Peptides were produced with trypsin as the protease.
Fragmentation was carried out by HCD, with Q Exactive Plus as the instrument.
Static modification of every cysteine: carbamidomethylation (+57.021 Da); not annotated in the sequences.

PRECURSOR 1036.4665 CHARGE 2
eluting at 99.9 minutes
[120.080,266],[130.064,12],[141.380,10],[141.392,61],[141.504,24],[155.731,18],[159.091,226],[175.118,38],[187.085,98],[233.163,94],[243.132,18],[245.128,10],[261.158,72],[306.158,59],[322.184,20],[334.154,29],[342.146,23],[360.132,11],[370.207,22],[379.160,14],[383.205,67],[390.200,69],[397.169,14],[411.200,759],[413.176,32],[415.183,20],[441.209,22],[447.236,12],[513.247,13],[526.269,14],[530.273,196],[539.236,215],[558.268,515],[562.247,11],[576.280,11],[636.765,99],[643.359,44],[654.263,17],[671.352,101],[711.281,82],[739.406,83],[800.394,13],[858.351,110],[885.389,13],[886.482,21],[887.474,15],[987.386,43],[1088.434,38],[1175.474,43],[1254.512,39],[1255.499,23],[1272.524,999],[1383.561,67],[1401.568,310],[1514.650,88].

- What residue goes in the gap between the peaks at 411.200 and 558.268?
  The separation is 147.068, consistent with phenylalanine (F) at residue mass 147.068.

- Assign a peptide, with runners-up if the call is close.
  [Gln->pyro-Glu]-QLWFIEPSTEFGDGCFR
Chance of being right: 99%
Other contenders: n/a

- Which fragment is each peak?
  175.118 (y1) | 322.184 (y2) | 539.236 (y4) | 654.263 (y5) | 711.281 (y6) | 858.351 (y7) | 987.386 (y8) | 1088.434 (y9) | 1175.474 (y10) | 1272.524 (y11) | 636.765 (y11^2) | 1401.568 (y12) | 1514.650 (y13) | 411.200 (b3) | 558.268 (b4) | 671.352 (b5) | 800.394 (b6) | 1254.512 (y11-H2O) | 1255.499 (y11-NH3) | 1383.561 (y12-H2O) | 383.205 (a3) | 530.273 (a4) | 643.359 (a5) | 233.163 (int. FI-CO) | 243.132 (int. IE) | 261.158 (int. FI) | 306.158 (int. WF-CO) | 334.154 (int. WF) | 390.200 (int. FIE) | 415.183 (int. EPST) | 447.236 (int. LWF) | 562.247 (int. PSTEF) | 576.280 (int. WFIE) | 120.080 (imm. F) | 159.091 (imm. W)

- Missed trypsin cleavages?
  No missed cleavages.